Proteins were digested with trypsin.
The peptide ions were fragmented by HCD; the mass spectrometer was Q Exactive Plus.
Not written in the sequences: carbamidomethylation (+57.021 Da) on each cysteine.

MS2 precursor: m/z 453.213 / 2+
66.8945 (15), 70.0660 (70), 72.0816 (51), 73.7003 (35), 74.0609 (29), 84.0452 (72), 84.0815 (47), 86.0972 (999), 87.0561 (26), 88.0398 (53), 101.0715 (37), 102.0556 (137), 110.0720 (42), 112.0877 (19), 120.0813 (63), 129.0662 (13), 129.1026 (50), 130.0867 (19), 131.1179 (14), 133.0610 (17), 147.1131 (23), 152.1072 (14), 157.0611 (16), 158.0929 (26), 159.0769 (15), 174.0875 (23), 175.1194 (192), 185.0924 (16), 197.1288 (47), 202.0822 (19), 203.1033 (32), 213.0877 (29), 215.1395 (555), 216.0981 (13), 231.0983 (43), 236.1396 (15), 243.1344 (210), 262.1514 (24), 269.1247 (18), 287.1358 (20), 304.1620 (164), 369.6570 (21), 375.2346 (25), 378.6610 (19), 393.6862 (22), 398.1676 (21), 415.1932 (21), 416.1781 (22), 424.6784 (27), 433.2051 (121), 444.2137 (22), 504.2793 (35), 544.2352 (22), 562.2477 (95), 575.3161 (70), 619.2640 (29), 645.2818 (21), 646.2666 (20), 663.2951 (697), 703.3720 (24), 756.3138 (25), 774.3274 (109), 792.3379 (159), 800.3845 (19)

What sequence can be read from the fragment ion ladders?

From precursor m/z 453.213 and charge 2+, the neutral mass comes to 904.411 Da.

y ladder as read from the C-terminus, with water plus a proton (19.018) as the base:
y1 175.1194: +156.1016 = R
y2 304.1620: +129.0426 = E
y3 433.2051: +129.0431 = E
y4 562.2477: +129.0426 = E
y5 663.2951: +101.0474 = T
y6 792.3379: +129.0428 = E
Gap from the last y ion to MH+: 113.08 = L/I

So the match is LETEEER, and its mass works out to 904.414 Da. Caveat: nothing in these steps tells L from I.

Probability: 0.99
Peak annotations:
imm T 74.0609
imm E-H2O 84.0452
imm L/I 86.0972
imm E 102.0556
imm R-NH3 112.0877
y1-NH3 158.0929
y1 175.1194
ET-CO internal 203.1033
ET-H2O internal 213.0877
a2 215.1395
ET internal 231.0983
b2 243.1344
y2-NH3 287.1358
y2 304.1620
y3-H2O 415.1932
y3-NH3 416.1781
y3 433.2051
prec-H2O 2+ 444.2137
y4-H2O 544.2352
y4 562.2477
y5-H2O 645.2818
y5-NH3 646.2666
y5 663.2951
y6-H2O 774.3274
y6 792.3379